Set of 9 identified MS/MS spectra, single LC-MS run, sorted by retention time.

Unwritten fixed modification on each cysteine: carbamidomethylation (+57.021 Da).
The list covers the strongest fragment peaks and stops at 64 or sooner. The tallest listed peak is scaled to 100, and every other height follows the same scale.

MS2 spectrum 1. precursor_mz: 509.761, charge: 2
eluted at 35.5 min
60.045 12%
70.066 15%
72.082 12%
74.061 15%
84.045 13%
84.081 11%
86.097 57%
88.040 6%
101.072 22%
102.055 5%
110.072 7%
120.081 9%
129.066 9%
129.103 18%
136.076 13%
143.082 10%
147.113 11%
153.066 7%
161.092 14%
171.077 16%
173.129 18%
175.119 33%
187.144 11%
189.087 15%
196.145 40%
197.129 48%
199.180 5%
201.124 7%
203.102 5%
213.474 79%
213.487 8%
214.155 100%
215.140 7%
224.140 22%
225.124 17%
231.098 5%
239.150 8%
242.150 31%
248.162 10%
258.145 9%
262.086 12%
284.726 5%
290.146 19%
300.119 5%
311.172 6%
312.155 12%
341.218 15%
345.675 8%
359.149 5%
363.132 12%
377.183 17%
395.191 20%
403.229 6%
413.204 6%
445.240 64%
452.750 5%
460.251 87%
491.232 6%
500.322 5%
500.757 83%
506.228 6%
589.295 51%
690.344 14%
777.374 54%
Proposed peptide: QISTEGLDR, near certain
Interpreted peaks: 175.12: y1 +R | 290.15: y2 +D | 403.23: y3 +L | 460.25: y4 +G | 589.30: y5 +E | 690.34: y6 +T | 345.68: y6^2 | 777.37: y7 +S | 242.15: b2 +QI | 224.14: b2-H2O | 225.12: b2-NH3 | 311.17: b3-H2O | 312.16: b3-NH3 | 413.20: b4-NH3 | 101.07: a1 | 214.16: a2 | 500.76: prec-H2O^2 | 161.09: internal ST-CO | 171.08: internal ST-H2O | 173.13: internal IS-CO | 189.09: internal ST | 201.12: internal IS | 203.10: internal TE-CO | 231.10: internal TE | 60.05: S immonium | 74.06: T immonium | 84.05: E-H2O immonium | 86.10: L/I immonium | 88.04: D immonium | 102.06: E immonium

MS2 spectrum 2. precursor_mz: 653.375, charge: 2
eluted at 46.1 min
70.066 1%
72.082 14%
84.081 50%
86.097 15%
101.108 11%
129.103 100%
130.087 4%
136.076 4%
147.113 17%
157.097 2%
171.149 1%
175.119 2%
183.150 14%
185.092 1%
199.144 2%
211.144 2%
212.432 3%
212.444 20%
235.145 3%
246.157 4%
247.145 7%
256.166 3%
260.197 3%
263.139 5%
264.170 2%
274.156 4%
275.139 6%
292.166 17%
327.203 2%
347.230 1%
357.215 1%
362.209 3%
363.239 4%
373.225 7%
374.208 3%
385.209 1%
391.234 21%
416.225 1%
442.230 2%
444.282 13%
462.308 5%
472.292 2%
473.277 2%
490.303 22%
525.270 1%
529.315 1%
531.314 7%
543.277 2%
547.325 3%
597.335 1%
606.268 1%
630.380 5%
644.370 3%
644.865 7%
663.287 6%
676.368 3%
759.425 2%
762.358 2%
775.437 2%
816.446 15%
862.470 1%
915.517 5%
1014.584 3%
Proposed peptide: KYVVGEVSPSIK, near certain
Interpreted peaks: 147.11: y1 +K | 260.20: y2 +I | 347.23: y3 +S | 444.28: y4 +P | 531.31: y5 +S | 630.38: y6 +V | 759.43: y7 +E | 816.45: y8 +G | 915.52: y9 +V | 1014.58: y10 +V | 292.17: b2 +KY | 391.23: b3 +V | 490.30: b4 +V | 547.33: b5 +G | 676.37: b6 +E | 775.44: b7 +V | 862.47: b8 +S | 129.10: y1-H2O | 130.09: y1-NH3 | 274.16: b2-H2O | 275.14: b2-NH3 | 373.23: b3-H2O | 374.21: b3-NH3 | 472.29: b4-H2O | 473.28: b4-NH3 | 529.32: b5-H2O | 101.11: a1 | 264.17: a2 | 363.24: a3 | 462.31: a4 | 644.37: prec-H2O^2 | 644.87: prec-NH3^2 | 157.10: internal VG | 171.15: internal VV-CO | 185.09: internal SP | 199.14: internal VV | 235.15: internal YV-CO | 256.17: internal VVG | 263.14: internal YV | 362.21: internal YVV | 385.21: internal VVGE | 70.07: P immonium | 72.08: V immonium | 84.08: K-NH3 immonium | 86.10: L/I immonium | 136.08: Y immonium

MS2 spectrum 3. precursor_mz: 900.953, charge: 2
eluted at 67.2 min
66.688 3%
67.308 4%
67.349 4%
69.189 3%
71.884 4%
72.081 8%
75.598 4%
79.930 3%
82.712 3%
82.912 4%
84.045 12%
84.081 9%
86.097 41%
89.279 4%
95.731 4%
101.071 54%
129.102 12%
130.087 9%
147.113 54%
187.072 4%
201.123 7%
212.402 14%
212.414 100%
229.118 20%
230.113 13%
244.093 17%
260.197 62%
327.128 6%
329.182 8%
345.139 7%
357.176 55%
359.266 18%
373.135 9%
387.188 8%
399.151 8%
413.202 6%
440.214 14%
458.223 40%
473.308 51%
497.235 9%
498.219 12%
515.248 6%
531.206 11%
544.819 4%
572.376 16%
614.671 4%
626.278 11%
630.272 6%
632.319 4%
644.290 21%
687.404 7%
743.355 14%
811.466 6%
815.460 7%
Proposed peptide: IDQTGEVNEQDVNVLK, near certain
Interpreted peaks: 147.11: y1 +K | 260.20: y2 +L | 359.27: y3 +V | 473.31: y4 +N | 572.38: y5 +V | 687.40: y6 +D | 815.46: y7 +Q | 229.12: b2 +ID | 357.18: b3 +Q | 458.22: b4 +T | 515.25: b5 +G | 644.29: b6 +E | 743.36: b7 +V | 129.10: y1-H2O | 130.09: y1-NH3 | 440.21: b4-H2O | 497.24: b5-H2O | 498.22: b5-NH3 | 626.28: b6-H2O | 201.12: a2 | 329.18: a3 | 187.07: internal GE | 230.11: internal QT | 244.09: internal DQ | 327.13: internal DQT-H2O | 345.14: internal DQT | 373.14: internal EQD | 387.19: internal TGEV | 72.08: V immonium | 84.05: E-H2O immonium | 84.08: K-NH3 immonium | 86.10: L/I immonium | 101.07: Q immonium

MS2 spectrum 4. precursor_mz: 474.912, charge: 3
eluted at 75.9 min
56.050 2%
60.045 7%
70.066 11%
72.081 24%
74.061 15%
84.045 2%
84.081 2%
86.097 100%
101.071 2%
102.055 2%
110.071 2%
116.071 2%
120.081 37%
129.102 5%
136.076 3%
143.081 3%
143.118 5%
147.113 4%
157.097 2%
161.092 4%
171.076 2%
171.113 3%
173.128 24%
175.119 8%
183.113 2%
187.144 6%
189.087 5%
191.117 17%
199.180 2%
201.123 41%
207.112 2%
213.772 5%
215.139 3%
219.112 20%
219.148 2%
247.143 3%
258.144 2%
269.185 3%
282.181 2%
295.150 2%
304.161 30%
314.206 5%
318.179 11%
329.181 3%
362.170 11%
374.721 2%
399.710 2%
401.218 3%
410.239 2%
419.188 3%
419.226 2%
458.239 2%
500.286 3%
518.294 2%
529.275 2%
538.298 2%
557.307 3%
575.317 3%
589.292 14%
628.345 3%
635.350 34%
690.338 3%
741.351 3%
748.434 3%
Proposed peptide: FAVTVGASTLGDER, near certain
Interpreted peaks: 175.12: y1 +R | 304.16: y2 +E | 419.19: y3 +D | 589.29: y5 +LG | 295.15: y5^2 | 690.34: y6 +T | 219.11: b2 +FA | 318.18: b3 +V | 419.23: b4 +T | 518.29: b5 +V | 575.32: b6 +G | 401.22: b4-H2O | 500.29: b5-H2O | 557.31: b6-H2O | 628.35: b7-H2O | 191.12: a2 | 129.10: internal VG-CO | 143.12: internal AV-CO | 157.10: internal VG | 161.09: internal ST-CO | 171.08: internal ST-H2O | 171.11: internal AV | 173.13: internal VT-CO | 183.11: internal VT-H2O | 187.14: internal TL-CO | 189.09: internal ST | 201.12: internal VT | 215.14: internal TL | 258.14: internal TVG | 329.18: internal TVGA | 60.05: S immonium | 72.08: V immonium | 74.06: T immonium | 84.05: E-H2O immonium | 86.10: L/I immonium | 102.06: E immonium | 120.08: F immonium

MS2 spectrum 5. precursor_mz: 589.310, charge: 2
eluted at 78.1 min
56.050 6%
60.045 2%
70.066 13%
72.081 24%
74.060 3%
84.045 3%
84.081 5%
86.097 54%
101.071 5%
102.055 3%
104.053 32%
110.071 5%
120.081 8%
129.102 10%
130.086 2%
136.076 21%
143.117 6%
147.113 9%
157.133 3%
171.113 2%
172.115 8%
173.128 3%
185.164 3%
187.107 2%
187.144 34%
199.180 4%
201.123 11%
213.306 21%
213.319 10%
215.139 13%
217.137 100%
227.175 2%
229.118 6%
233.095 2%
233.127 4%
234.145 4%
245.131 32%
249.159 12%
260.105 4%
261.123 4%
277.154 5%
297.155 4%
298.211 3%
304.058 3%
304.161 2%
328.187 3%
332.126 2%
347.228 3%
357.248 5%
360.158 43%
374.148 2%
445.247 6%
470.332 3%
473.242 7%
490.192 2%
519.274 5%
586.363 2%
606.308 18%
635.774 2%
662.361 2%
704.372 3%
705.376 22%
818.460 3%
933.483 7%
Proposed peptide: MIDIVSGDLSK, near certain
Interpreted peaks: 147.11: y1 +K | 234.15: y2 +S | 347.23: y3 +L | 519.27: y5 +GD | 606.31: y6 +S | 705.38: y7 +V | 818.46: y8 +I | 933.48: y9 +D | 245.13: b2 +MI | 360.16: b3 +D | 473.24: b4 +I | 129.10: y1-H2O | 130.09: y1-NH3 | 217.14: a2 | 445.25: a4 | 173.13: internal LS-CO | 187.11: internal VS | 201.12: internal LS | 229.12: internal ID | 328.19: internal DIV | 60.05: S immonium | 72.08: V immonium | 84.08: K-NH3 immonium | 86.10: L/I immonium | 104.05: M immonium

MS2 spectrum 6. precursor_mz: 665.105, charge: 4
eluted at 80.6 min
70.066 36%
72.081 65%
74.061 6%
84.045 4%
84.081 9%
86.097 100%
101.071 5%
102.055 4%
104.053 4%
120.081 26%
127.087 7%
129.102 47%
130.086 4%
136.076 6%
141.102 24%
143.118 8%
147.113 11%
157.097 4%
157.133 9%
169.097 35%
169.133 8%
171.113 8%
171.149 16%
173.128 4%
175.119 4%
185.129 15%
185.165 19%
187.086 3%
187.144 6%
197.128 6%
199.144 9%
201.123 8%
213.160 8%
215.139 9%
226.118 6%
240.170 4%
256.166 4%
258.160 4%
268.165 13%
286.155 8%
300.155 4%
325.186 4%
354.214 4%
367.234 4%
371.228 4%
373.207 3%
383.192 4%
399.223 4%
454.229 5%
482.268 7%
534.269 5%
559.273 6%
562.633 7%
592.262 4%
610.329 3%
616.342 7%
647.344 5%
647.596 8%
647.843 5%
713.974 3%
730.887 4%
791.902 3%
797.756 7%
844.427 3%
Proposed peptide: APVGEGSFVKPGAPEGTIFSISRPEK, very likely
Interpreted peaks: 147.11: y1 +K | 74.06: y1^2 | 373.21: y3 +PE | 616.34: y5 +SR | 482.27: y8^2 +FSI | 730.89: y13^2 | 562.63: y16^3 +PGA | 647.34: y25^4 | 169.10: b2 +AP | 268.17: b3 +V | 325.19: b4 +G | 454.23: b5 +E | 844.43: b9 | 647.84: b14^2 | 129.10: y1-H2O | 130.09: y1-NH3 | 141.10: a2 | 240.17: a3 | 157.10: internal VG | 169.13: internal PV-CO | 173.13: internal SI-CO | 187.14: internal TI-CO | 197.13: internal PV | 201.12: internal SI | 215.14: internal TI | 226.12: internal PGA | 354.21: internal KPGA | 383.19: internal PVGE | 70.07: P immonium | 72.08: V immonium | 84.05: E-H2O immonium | 84.08: K-NH3 immonium | 86.10: L/I immonium | 102.06: E immonium | 120.08: F immonium | 647.60: y25^4 isotope

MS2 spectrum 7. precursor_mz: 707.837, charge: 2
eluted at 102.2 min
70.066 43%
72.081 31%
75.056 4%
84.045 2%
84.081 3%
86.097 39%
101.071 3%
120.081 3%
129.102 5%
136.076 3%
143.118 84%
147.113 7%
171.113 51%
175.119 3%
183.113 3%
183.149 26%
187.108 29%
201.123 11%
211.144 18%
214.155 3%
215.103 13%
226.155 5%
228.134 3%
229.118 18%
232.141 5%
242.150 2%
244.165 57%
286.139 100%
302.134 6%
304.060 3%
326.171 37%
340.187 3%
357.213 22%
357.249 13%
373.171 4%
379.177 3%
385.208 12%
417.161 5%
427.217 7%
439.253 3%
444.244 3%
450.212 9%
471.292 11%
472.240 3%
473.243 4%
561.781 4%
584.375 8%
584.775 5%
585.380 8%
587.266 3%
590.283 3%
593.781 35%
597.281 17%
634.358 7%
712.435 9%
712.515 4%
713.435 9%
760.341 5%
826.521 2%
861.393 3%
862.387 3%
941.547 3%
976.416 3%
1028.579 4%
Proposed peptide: LDPLDTYFAM[Oxidation]GR, near certain
Interpreted peaks: 175.12: y1 +R | 232.14: y2 +G | 379.18: y3 +M[Oxidation] | 450.21: y4 +A | 597.28: y5 +F | 760.34: y6 +Y | 861.39: y7 +T | 976.42: y8 +D | 593.78: y10^2 +PL | 229.12: b2 +LD | 326.17: b3 +P | 439.25: b4 +L | 561.78: y10-CH4SO^2 | 584.78: y10-H2O^2 | 201.12: a2 | 427.22: internal PLDT | 590.28: internal PLDTY | 70.07: P immonium | 86.10: L/I immonium | 120.08: F immonium | 136.08: Y immonium
Apparently also in the isolation window: GIDVSDIQLNLPK, 2+, precursor 706.39. Ions: 147.11: y1 | 171.11: b2 | 244.17: y2 | 286.14: b3 | 357.25: y3 | 385.21: b4 | 471.29: y4 | 472.24: b5 | 584.38: y5 | 587.27: b6 | 712.44: y6

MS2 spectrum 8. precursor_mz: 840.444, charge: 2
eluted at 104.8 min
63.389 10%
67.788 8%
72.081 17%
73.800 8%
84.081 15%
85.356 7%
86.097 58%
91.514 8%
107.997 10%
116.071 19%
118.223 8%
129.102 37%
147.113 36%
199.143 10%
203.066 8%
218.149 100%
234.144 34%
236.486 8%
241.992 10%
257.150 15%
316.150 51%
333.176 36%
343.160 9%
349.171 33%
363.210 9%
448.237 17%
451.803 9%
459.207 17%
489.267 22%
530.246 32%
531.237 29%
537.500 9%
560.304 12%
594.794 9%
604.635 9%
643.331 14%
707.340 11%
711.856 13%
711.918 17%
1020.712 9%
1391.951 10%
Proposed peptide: RVCDLISYIAGVDAK, very likely
Interpreted peaks: 147.11: y1 +K | 218.15: y2 +A | 333.18: y3 +D | 489.27: y5 +GV | 560.30: y6 +A | 531.24: b4 | 129.10: y1-H2O | 316.15: y3-NH3 | 343.16: internal AGVD | 72.08: V immonium | 84.08: K-NH3 immonium | 86.10: L/I immonium

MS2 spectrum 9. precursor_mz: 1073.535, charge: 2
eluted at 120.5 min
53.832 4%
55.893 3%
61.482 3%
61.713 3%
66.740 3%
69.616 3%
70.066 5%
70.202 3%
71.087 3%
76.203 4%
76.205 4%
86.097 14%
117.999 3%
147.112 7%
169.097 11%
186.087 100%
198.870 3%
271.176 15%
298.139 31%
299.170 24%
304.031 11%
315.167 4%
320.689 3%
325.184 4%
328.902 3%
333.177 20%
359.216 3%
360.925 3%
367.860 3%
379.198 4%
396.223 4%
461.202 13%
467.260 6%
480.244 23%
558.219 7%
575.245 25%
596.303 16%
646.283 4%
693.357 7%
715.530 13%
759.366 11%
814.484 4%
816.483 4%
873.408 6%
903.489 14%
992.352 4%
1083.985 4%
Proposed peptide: ANIPAEYNPSWPINVFGEK, near certain
Interpreted peaks: 147.11: y1 +K | 333.18: y3 +GE | 480.24: y4 +F | 693.36: y6 +NV | 903.49: y8 +PI | 186.09: b2 +AN | 299.17: b3 +I | 396.22: b4 +P | 467.26: b5 +A | 596.30: b6 +E | 759.37: b7 +Y | 873.41: b8 +N | 315.17: y3-H2O | 379.20: b4-NH3 | 271.18: a3 | 169.10: internal PA | 298.14: internal PAE | 325.18: internal NIP | 461.20: internal PAEY | 575.25: internal PAEYN | 70.07: P immonium | 86.10: L/I immonium

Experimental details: Organism: Cryptococcus neoformans VNI. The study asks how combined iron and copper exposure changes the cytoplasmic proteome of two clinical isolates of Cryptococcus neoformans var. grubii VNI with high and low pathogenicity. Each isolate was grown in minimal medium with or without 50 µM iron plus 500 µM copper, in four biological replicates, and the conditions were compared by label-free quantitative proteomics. Conditions of this sample: strain: clinical isolate 2807 (VNI); material: cytoplasmic protein extract of yeast cells; medium: minimal medium. The sample was digested using trypsin. The spectra were recorded on Q Exactive HF.